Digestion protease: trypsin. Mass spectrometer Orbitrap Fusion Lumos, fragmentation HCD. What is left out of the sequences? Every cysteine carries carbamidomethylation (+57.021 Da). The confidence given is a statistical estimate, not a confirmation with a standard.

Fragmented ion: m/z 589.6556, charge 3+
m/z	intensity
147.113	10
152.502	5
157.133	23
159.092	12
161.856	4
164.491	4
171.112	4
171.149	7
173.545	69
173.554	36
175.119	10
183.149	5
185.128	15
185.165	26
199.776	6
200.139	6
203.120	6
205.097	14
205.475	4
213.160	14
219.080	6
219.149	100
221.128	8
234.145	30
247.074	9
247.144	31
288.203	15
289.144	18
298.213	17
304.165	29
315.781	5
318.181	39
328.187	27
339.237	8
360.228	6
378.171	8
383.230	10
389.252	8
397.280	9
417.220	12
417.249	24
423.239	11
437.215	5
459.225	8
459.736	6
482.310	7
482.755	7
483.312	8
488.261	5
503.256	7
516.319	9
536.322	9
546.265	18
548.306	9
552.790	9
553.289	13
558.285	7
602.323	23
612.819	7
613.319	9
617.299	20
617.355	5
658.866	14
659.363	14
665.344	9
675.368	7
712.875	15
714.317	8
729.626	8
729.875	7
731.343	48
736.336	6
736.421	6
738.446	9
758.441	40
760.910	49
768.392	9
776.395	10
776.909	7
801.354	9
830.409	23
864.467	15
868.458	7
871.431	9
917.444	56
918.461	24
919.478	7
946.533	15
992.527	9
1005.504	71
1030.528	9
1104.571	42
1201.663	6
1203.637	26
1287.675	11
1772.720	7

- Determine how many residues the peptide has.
  Residue count: 16.

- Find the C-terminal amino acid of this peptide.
  Lysine, written K.

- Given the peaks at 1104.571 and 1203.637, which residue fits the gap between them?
  Here the gap is 99.066, a match for valine (V) with its residue mass of 99.068.

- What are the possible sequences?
  FVGFIVVSCPLKADSK (firm)

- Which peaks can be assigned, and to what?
  219.149 [a2+]; 1005.504 [y9+]; 760.910 [y14++]; 1104.571 [y10+]; 758.441 [y7+]; 318.181 [GFI internal]; 247.144 [b2+]; 234.145 [y2+]; 304.165 [b3+]; 1203.637 [y11+]; 417.249 [VGFI internal]; 602.323 [y11++]; 659.363 [y12++ M+1]; 658.866 [y12++]; 147.113 [y1+]; 552.790 [y10++]; 548.306 [y5+]; 339.237 [PLK internal]; 503.256 [y9++]; 360.228 [FIV internal]; 459.736 [y8++]

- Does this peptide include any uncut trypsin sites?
  1 found, after K12.